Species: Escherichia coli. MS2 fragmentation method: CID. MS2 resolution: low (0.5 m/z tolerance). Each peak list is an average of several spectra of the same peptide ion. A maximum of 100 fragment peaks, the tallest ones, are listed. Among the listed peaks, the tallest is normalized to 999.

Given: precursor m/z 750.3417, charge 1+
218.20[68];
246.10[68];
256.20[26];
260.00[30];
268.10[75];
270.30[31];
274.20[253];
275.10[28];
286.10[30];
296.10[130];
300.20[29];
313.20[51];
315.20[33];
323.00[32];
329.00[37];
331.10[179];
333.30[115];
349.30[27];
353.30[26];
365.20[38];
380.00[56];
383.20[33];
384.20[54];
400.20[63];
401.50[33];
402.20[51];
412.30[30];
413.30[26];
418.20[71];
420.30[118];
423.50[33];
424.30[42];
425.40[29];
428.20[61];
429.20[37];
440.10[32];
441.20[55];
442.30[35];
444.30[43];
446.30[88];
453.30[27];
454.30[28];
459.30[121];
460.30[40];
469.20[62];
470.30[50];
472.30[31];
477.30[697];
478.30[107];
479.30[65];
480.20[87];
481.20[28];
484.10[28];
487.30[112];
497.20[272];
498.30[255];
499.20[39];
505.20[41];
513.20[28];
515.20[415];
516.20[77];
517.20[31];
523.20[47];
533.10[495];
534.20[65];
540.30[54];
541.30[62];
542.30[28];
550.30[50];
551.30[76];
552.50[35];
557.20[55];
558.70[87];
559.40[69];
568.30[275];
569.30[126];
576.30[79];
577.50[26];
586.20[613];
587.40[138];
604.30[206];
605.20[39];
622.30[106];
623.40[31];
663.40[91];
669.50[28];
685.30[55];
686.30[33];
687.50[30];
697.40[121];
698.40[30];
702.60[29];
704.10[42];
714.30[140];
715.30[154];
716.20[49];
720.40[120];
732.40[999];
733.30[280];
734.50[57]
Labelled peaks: b_2 at 274.20, y_3 at 333.30, y_4 at 420.30, y_5-H2O at 459.30, y_5-H2O isotope at 460.30, y_5 at 477.30, y_5 isotope at 478.30, b_5-H2O at 515.20, b_5-H2O isotope at 516.20, b_6-H2O at 586.20, b_6 at 604.30, b_6 isotope at 605.20, y_6 at 663.40, precursor-H2O at 732.40
Putative peptide: SWGSDAK (0.99)
Modified residues: none
Formula: C32H47N9O12
Calculated monoisotopic mass: 749.3344 Da
Matched intensity: 39%
Cleavages seen: 5 of 6
Protein: Uncharacterized protein YgaM (ygaM, P0ADQ7)
Position in protein: 34-40
Organism: Escherichia coli